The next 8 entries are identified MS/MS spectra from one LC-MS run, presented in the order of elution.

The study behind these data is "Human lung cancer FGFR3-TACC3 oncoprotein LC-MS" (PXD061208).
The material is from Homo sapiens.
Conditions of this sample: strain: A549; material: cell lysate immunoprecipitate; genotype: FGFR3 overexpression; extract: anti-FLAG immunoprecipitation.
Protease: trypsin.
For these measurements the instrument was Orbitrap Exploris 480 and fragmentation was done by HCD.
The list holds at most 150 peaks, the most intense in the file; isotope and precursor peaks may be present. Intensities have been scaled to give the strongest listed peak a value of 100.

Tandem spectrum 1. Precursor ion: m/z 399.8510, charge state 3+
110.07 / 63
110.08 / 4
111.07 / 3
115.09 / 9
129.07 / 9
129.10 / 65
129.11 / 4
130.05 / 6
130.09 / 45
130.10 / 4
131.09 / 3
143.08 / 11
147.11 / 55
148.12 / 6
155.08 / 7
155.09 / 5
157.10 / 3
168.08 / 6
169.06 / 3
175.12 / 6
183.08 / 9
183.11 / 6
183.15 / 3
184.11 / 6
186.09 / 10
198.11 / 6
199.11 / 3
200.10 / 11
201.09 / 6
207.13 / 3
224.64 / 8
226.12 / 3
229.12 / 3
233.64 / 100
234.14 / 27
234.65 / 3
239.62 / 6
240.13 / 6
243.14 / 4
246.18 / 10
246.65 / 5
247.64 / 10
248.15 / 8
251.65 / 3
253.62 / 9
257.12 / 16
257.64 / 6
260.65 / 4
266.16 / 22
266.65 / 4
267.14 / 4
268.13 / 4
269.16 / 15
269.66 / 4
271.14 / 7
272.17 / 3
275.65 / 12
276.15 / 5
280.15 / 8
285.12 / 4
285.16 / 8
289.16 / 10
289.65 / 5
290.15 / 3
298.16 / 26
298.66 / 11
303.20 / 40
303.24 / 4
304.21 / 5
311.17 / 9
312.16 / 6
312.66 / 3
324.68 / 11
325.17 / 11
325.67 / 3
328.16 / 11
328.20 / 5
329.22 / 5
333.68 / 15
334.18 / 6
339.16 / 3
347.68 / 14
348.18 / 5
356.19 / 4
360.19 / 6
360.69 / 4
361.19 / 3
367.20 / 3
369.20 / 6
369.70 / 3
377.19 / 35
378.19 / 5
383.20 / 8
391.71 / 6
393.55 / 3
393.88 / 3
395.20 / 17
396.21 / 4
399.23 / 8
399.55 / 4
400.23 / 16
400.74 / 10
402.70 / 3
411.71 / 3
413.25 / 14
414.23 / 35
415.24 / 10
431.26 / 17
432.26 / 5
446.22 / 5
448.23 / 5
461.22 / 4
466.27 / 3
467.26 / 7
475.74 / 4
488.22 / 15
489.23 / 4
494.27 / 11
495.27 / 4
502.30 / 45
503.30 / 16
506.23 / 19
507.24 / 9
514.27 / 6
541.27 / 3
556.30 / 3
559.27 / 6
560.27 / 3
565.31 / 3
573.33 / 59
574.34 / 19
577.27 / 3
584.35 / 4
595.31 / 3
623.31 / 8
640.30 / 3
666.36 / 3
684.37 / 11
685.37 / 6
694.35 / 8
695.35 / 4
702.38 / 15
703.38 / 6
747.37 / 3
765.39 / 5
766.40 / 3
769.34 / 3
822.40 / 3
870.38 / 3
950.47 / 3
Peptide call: AGQATEGHC[+71.0371]PR - 0.90
Ions assigned: 110.07 is imm(H) | 257.12 is b3 | 328.16 is b4 | 129.07 is b2 | 175.12 is y1 | 446.22 is y3 | 129.11 is imm(R) | 769.34 is y6 | 640.30 is y5 | 870.38 is y7 | 272.17 is y2 | 111.07 is imm(H) M+1
Likely co-fragmented peptide: HKEVEAAQGVK, 3+, precursor 399.22. Ions: 147.11 is y1 | 246.18 is y2 | 266.16 is b2 | 303.20 is y3 | 395.20 is b3 | 431.26 is y4 | 502.30 is y5 | 573.33 is y6 | 623.31 is b5 | 694.35 is b6 | 702.38 is y7 | 765.39 is b7 | 950.47 is b9

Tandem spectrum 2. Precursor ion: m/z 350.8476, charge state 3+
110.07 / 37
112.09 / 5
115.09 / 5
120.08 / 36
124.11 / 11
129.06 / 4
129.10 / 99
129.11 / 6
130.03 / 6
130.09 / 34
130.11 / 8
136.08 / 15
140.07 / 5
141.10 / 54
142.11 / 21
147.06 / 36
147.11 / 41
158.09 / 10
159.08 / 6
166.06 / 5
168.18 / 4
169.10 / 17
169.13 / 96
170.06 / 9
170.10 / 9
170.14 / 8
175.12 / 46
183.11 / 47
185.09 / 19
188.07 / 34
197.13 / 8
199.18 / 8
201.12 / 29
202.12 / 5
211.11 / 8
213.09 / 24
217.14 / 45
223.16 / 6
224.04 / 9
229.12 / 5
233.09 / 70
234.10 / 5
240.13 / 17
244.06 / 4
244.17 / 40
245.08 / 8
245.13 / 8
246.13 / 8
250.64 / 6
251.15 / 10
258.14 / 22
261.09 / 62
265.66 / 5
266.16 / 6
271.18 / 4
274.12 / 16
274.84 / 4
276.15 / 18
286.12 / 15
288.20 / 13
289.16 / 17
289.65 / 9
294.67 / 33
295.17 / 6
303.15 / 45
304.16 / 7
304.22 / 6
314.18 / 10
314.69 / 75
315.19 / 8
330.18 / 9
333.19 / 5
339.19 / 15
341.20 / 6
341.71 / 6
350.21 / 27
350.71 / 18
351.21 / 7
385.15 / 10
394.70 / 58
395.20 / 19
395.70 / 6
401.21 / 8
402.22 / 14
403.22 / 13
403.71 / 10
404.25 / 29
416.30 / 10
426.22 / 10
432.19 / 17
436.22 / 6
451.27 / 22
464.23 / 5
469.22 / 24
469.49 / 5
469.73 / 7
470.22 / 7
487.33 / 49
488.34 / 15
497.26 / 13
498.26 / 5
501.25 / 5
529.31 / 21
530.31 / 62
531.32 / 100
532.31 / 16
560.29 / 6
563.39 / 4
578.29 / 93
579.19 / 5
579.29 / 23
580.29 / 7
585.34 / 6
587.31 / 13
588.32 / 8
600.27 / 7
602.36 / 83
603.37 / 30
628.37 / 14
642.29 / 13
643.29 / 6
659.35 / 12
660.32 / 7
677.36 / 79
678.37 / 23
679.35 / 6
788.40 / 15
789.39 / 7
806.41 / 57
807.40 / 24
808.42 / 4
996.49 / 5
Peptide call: LMEVC[+71.0371]KEK - 0.90
Ions assigned: 129.10 is y1-18 | 578.29 is y4 | 677.36 is y5 | 394.70 is y6-18^2 | 806.41 is y6 | 217.14 is a2 | 147.11 is y1 | 130.09 is y1-17 | 404.25 is y3 | 469.22 is y7^2 | 579.29 is y4 M+1 | 678.37 is y5 M+1 | 258.14 is y2-18 | 395.20 is y6-18^2 M+1 | 276.15 is y2 | 432.19 is int. C[+71.0371]KE | 788.40 is y6-18 | 339.19 is y5^2 | 402.22 is int. VC[+71.0371]K | 659.35 is y5-18 | 403.71 is y6^2 | 330.18 is y5-18^2 | 289.65 is y4^2 | 245.13 is b2 | 469.73 is y7^2 M+1 | 789.39 is y6-17 | 580.29 is y4 M+2 | 560.29 is y4-18 | 395.70 is y6-18^2 M+2

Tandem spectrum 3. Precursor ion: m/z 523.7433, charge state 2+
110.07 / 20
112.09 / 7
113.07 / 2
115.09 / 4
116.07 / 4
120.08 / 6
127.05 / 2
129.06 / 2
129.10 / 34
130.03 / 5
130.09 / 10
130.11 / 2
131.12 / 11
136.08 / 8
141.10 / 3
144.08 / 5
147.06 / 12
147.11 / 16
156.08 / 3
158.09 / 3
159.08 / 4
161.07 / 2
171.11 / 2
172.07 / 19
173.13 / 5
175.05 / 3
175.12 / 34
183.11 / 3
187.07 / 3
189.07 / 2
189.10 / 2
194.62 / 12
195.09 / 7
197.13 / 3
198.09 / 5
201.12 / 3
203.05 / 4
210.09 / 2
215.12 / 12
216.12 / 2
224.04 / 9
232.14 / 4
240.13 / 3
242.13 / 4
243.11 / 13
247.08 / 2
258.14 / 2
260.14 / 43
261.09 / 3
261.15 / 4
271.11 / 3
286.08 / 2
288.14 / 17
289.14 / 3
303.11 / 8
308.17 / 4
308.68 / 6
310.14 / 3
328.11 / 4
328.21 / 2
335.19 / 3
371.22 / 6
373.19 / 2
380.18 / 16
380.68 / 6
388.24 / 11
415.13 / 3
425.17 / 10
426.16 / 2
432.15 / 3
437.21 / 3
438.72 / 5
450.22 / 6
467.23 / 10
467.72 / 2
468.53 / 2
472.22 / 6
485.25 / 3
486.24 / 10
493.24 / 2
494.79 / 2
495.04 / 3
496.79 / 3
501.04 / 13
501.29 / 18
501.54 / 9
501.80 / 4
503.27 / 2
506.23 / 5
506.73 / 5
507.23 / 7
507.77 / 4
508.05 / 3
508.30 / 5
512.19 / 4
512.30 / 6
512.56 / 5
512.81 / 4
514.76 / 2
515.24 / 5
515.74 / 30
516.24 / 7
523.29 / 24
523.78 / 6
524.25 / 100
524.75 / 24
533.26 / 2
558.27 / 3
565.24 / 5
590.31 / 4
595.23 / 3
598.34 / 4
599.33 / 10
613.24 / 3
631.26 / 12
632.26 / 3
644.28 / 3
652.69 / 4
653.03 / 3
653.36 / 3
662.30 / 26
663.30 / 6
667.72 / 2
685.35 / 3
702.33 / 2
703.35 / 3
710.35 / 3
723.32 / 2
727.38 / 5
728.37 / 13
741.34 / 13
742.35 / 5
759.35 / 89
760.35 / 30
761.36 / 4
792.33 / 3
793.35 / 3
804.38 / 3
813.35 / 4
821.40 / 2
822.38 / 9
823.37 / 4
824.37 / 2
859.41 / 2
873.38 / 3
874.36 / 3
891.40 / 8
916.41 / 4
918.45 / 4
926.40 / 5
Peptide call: LC[+71.0371]PPDDSTK - 0.90
Ions assigned: 759.35 is y7 | 260.14 is a2 | 129.10 is y1-18 | 760.35 is y7 M+1 | 662.30 is y6 | 288.14 is b2 | 380.18 is y7^2 | 147.11 is y1 | 741.34 is y7-18 | 130.09 is y1-17 | 425.17 is int. PPDD | 380.68 is y7^2 M+1 | 663.30 is y6 M+1 | 450.22 is y4 | 742.35 is y7-18 M+1 | 565.24 is y5 | 761.36 is y7 M+2 | 512.19 is int. PPDDS | 261.15 is a2 M+1 | 335.19 is y3 | 310.14 is int. PPD | 644.28 is y6-18 | 289.14 is b2 M+1 | 426.16 is int. PPDD M+1 | 130.11 is y1-18 M+1

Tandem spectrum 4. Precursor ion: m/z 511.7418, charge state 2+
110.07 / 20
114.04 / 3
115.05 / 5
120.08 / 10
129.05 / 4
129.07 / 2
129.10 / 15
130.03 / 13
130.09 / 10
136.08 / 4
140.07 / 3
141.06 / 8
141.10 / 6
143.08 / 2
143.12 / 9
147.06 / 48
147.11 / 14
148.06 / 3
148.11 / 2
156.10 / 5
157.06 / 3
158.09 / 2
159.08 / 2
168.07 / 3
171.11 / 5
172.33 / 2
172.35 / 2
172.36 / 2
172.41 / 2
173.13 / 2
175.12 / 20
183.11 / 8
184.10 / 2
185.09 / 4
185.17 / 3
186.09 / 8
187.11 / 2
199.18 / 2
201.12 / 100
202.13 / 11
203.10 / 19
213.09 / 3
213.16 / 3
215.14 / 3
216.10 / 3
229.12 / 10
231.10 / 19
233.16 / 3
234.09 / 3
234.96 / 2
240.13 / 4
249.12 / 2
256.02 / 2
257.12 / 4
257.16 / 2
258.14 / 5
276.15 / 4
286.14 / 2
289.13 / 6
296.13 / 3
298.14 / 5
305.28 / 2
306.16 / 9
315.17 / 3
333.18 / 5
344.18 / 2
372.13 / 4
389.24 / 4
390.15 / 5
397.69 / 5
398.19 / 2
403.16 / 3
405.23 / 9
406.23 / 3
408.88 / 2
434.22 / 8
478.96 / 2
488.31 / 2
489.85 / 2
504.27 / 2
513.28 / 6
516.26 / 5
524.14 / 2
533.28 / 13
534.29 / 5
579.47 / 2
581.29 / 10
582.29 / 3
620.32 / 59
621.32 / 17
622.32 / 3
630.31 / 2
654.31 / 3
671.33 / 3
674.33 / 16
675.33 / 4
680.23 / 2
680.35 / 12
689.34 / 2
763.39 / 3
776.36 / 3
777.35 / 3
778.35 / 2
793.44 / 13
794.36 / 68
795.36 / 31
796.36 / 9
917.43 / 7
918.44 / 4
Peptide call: DLC[+71.0371]SQVMR - 0.90
Ions assigned: 201.12 is a2 | 794.36 is y6 | 620.32 is y5 | 795.36 is y6 M+1 | 175.12 is y1 | 621.32 is y5 M+1 | 533.28 is y4 | 202.13 is a2 M+1 | 229.12 is b2 | 405.23 is y3 | 306.16 is y2 | 796.36 is y6 M+2 | 289.13 is y2-17 | 516.26 is y4-17 | 390.15 is int. C[+71.0371]SQ | 534.29 is y4 M+1 | 397.69 is y6^2 | 372.13 is int. C[+71.0371]SQ-18 | 216.10 is int. SQ | 622.32 is y5 M+2 | 315.17 is int. SQV | 403.16 is b3 | 158.09 is y1-17 | 398.19 is y6^2 M+1
Likely co-fragmented peptide: TEIVFTGEK, 2+, precursor 512.27. Ions: 147.11 is y1 | 231.10 is b2 | 276.15 is y2 | 333.18 is y3 | 344.18 is b3 | 434.22 is y4 | 581.29 is y5 | 680.35 is y6 | 793.44 is y7

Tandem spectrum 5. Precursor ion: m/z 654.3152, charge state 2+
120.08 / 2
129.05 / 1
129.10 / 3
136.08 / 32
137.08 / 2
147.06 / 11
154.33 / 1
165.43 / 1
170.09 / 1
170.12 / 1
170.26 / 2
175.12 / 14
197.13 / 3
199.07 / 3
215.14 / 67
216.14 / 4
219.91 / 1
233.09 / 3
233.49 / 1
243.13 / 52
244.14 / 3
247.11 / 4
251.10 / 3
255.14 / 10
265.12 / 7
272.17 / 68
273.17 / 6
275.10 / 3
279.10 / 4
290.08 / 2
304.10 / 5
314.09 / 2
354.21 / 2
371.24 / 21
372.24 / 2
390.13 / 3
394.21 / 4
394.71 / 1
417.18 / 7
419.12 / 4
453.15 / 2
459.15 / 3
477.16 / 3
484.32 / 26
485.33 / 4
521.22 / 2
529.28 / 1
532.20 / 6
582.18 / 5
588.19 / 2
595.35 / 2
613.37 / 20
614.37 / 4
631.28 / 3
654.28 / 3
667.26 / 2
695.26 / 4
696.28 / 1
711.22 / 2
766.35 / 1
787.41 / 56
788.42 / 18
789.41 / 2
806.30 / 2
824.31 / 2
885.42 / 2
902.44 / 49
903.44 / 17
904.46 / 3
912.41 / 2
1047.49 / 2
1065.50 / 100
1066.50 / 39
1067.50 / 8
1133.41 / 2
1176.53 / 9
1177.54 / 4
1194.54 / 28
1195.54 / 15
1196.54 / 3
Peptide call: IEYDC[+71.0371]ELVPR - 0.90
Ions assigned: 1065.50 is y8 | 272.17 is y2 | 215.14 is a2 | 787.41 is y6 | 243.13 is b2 | 902.44 is y7 | 1066.50 is y8 M+1 | 136.08 is imm(Y) | 1194.54 is y9 | 484.32 is y4 | 371.24 is y3 | 613.37 is y5 | 788.42 is y6 M+1 | 903.44 is y7 M+1 | 1195.54 is y9 M+1 | 175.12 is y1 | 255.14 is y2-17 | 1176.53 is y9-18 | 1067.50 is y8 M+2 | 417.18 is int. C[+71.0371]EL | 273.17 is y2 M+1 | 532.20 is int. DC[+71.0371]EL | 304.10 is int. C[+71.0371]E | 582.18 is int. EYDC[+71.0371] | 394.21 is y6^2 | 1177.54 is y9-18 M+1 | 216.14 is a2 M+1 | 485.33 is y4 M+1 | 279.10 is int. YD | 614.37 is y5 M+1 | 695.26 is b5 | 419.12 is int. DC[+71.0371]E | 244.14 is b2 M+1 | 197.13 is int. VP | 251.10 is int. YD-28 | 1196.54 is y9 M+2 | 372.24 is y3 M+1 | 453.15 is int. YDC[+71.0371] | 824.31 is b6 | 789.41 is y6 M+2 | 595.35 is y5-18 | 137.08 is imm(Y) M+1 | 290.08 is int. DC[+71.0371] | 521.22 is b4 | 354.21 is y3-17 | 806.30 is b6-18 | 1047.49 is y8-18 | 394.71 is y6^2 M+1

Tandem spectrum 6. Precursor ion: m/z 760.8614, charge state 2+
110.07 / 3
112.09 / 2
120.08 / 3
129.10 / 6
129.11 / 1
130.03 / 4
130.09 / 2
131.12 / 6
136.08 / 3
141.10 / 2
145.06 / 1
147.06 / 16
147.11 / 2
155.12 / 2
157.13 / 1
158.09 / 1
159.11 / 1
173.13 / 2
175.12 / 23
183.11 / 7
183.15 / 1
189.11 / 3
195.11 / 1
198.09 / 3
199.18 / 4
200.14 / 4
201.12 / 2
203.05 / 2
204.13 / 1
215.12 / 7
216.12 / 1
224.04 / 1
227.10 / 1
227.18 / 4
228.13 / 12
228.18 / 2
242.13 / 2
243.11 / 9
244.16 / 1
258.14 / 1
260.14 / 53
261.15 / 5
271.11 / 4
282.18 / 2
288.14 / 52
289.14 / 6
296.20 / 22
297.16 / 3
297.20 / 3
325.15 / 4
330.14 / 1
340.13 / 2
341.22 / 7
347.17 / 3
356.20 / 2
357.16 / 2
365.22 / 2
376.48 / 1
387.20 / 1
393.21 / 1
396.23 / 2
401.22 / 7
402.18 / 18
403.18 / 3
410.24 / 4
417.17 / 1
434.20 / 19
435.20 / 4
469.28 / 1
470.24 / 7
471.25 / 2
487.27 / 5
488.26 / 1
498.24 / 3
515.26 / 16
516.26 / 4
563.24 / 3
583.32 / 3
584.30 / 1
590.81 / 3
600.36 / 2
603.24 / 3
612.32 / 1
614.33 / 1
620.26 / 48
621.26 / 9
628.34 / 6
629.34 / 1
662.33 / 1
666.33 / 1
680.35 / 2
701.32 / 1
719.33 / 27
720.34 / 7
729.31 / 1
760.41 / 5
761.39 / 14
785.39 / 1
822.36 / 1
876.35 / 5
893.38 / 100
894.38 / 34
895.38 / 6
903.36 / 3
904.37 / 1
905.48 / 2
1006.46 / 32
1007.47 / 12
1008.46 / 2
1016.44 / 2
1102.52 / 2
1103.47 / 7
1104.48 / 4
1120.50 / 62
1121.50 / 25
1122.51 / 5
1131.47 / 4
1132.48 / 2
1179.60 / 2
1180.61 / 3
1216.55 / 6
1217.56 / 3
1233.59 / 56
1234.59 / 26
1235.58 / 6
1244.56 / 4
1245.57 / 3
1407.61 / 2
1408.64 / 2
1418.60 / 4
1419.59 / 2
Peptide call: LC[+71.0371]LNIC[+71.0371]VGESGDR - 0.90
Ions assigned: 893.38 is y8 | 1120.50 is y10 | 1233.59 is y11 | 260.14 is a2 | 288.14 is b2 | 620.26 is y6 | 894.38 is y8 M+1 | 1006.46 is y9 | 719.33 is y7 | 1234.59 is y11 M+1 | 1121.50 is y10 M+1 | 175.12 is y1 | 434.20 is y4 | 402.18 is int. C[+71.0371]LN | 515.26 is b4 | 228.13 is int. LN | 1007.47 is y9 M+1 | 621.26 is y6 M+1 | 401.22 is b3 | 1103.47 is y10-17 | 720.34 is y7 M+1 | 341.22 is int. LNI | 1216.55 is y11-17 | 628.34 is b5 | 289.14 is b2 M+1 | 895.38 is y8 M+2 | 1122.51 is y10 M+2 | 876.35 is y8-17 | 261.15 is a2 M+1 | 487.27 is a4 | 516.26 is b4 M+1 | 200.14 is int. LN-28 | 435.20 is y4 M+1 | 498.24 is b4-17 | 603.24 is y6-17 | 347.17 is y3 | 563.24 is y5 | 1217.56 is y11-17 M+1 | 600.36 is a5 | 1008.46 is y9 M+2 | 112.09 is imm(R-17) | 417.17 is y4-17 | 629.34 is b5 M+1 | 158.09 is y1-17 | 330.14 is y3-17 | 129.11 is imm(R) | 387.20 is int. IC[+71.0371]V | 701.32 is y7-18 | 145.06 is int. SG

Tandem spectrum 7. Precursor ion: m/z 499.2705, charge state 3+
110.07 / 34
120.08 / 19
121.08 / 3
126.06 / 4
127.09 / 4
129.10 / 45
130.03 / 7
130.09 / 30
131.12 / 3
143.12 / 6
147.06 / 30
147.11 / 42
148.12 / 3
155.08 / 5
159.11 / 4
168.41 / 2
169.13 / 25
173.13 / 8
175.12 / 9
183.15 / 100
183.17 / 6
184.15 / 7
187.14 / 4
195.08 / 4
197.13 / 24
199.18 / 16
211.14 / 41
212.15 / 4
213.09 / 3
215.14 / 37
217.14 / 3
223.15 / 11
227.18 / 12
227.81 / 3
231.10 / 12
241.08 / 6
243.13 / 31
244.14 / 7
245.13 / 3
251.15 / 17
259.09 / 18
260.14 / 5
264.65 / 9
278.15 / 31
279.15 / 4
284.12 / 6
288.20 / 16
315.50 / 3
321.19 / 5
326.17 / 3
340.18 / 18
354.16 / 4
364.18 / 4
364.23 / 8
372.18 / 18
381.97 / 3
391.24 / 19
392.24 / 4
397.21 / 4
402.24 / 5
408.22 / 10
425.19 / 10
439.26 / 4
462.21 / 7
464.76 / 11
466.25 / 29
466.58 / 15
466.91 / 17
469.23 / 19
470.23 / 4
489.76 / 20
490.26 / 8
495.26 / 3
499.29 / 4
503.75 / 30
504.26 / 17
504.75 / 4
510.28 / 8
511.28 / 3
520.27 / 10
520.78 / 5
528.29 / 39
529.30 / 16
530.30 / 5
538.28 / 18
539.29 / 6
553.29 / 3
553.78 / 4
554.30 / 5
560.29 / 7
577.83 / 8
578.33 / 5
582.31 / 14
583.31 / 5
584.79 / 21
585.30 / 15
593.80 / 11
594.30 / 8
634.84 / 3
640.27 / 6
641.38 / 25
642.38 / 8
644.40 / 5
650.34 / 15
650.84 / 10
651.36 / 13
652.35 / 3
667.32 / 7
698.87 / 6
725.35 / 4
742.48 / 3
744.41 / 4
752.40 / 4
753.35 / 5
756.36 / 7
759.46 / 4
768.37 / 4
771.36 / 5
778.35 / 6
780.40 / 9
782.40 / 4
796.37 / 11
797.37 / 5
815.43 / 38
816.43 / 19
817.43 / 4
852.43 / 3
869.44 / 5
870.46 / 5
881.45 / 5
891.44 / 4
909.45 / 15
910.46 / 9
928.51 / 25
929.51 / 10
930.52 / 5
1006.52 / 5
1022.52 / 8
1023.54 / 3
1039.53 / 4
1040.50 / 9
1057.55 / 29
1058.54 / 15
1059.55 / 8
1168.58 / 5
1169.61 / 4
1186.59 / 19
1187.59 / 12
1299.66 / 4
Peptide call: VPLEELC[+71.0371]LHIMK - 0.90
Ions assigned: 129.10 is y1-18 | 147.11 is y1 | 528.29 is y4 | 815.43 is y6 | 110.07 is imm(H) | 278.15 is y2 | 130.09 is y1-17 | 466.25 is y11^3 | 1057.55 is y8 | 641.38 is y5 | 169.13 is a2 | 928.51 is y7 | 197.13 is b2 | 584.79 is y9-18^2 | 1186.59 is y9 | 469.23 is int. PLEE | 391.24 is y3 | 816.43 is y6 M+1 | 538.28 is int. LC[+71.0371]LH | 372.18 is int. LEE | 340.18 is int. PLE | 466.91 is y11^3 M+2 | 529.30 is y4 M+1 | 466.58 is y11^3 M+1 | 650.34 is y10^2 | 585.30 is y9-18^2 M+1 | 582.31 is int. PLEEL | 1187.59 is y9 M+1 | 593.80 is y9^2 | 464.76 is y7^2 | 929.51 is y7 M+1 | 408.22 is y6^2 | 650.84 is y10^2 M+1 | 425.19 is int. C[+71.0371]LH | 520.27 is y8-18^2 | 264.65 is y4^2 | 364.23 is int. LHI | 510.28 is y4-18 | 642.38 is y5 M+1 | 594.30 is y9^2 M+1 | 756.36 is int. PLEELC[+71.0371] | 698.87 is y11^2 | 321.19 is y5^2 | 1168.58 is y9-18 | 530.30 is y4 M+2 | 260.14 is y2-18 | 520.78 is y8-18^2 M+1 | 583.31 is int. PLEEL M+1 | 354.16 is int. LEE-18 | 392.24 is y3 M+1 | 279.15 is y2 M+1 | 1299.66 is y10 | 817.43 is y6 M+2 | 1039.53 is y8-18 | 470.23 is int. PLEE M+1 | 553.29 is b9^2 | 148.12 is y1 M+1

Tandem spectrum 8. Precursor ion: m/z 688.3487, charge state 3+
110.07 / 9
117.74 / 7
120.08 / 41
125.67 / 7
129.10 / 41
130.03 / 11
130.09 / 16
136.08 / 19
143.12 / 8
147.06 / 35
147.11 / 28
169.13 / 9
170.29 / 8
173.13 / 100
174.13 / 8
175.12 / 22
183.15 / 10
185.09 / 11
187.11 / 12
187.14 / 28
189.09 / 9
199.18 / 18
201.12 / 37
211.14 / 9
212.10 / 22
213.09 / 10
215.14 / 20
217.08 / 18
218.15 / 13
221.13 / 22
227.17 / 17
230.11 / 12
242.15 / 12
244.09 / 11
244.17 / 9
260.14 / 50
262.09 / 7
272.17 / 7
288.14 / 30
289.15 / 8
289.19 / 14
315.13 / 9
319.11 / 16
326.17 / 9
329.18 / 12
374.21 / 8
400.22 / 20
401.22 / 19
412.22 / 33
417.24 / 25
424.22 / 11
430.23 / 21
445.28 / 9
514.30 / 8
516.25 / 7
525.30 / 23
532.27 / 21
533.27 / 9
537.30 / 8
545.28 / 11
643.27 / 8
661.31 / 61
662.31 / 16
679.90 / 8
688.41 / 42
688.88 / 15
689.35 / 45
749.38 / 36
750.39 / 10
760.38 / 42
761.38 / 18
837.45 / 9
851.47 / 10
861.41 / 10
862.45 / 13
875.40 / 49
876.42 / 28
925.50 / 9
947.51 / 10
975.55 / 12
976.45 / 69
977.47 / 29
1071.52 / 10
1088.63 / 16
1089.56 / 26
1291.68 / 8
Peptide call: SIQTIC[+71.0371]SGLLTDVEDQAAK - 0.90
Ions assigned: 173.13 is a2 | 976.45 is y9 | 661.31 is y6 | 260.14 is int. IC[+71.0371]-28 | 875.40 is y8 | 760.38 is y7 | 129.10 is y1-18 | 201.12 is b2 | 412.22 is b4-18 | 288.14 is int. IC[+71.0371] | 147.11 is y1 | 187.14 is int. TI-28 | 417.24 is y4 | 525.30 is b5-18 | 212.10 is int. QT-18 | 532.27 is y5 | 430.23 is b4 | 215.14 is int. TI | 400.22 is y4-17 | 199.18 is int. LL-28 | 761.38 is y7 M+1 | 217.08 is int. TD | 227.17 is int. LL | 130.09 is y1-17 | 319.11 is int. C[+71.0371]SG | 289.19 is y3 | 218.15 is y2 | 230.11 is int. QT | 329.18 is b3 | 242.15 is int. IQ | 244.09 is int. DQ | 545.28 is y10^2 | 861.41 is b8 | 1071.52 is y10-18 | 189.09 is int. TD-28 | 174.13 is a2 M+1 | 262.09 is int. C[+71.0371]S